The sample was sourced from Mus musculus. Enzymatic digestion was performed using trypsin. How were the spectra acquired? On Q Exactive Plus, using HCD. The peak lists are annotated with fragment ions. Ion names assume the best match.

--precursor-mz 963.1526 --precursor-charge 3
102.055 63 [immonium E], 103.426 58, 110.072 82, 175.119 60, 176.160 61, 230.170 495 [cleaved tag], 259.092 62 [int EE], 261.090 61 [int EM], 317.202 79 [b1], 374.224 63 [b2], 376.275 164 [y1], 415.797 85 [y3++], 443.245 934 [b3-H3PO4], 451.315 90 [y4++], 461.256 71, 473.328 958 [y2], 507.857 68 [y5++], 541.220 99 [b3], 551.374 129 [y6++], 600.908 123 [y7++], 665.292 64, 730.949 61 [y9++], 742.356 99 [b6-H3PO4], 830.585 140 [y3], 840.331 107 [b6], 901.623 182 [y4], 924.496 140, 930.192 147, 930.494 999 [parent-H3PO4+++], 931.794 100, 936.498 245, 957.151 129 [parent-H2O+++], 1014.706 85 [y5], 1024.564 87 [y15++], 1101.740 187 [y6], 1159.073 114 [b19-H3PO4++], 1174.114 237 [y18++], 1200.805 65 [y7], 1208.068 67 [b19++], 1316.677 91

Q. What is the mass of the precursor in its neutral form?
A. 2886.436 Da, from (m/z − 1.00728) × 3.

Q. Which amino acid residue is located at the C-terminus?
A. Lysine (K).

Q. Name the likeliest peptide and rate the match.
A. [TMT6plex]-SGS[Phospho]PSDNSGAEEMEVSLAK[TMT6plex]PK[TMT6plex]
P(correct): 98%

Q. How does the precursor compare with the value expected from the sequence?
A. Error +2.4 ppm vs. calculated m/z 963.1503.

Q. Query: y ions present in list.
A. y1, y2, y3, y4, y5, y6, y7, y9, y15 and y18.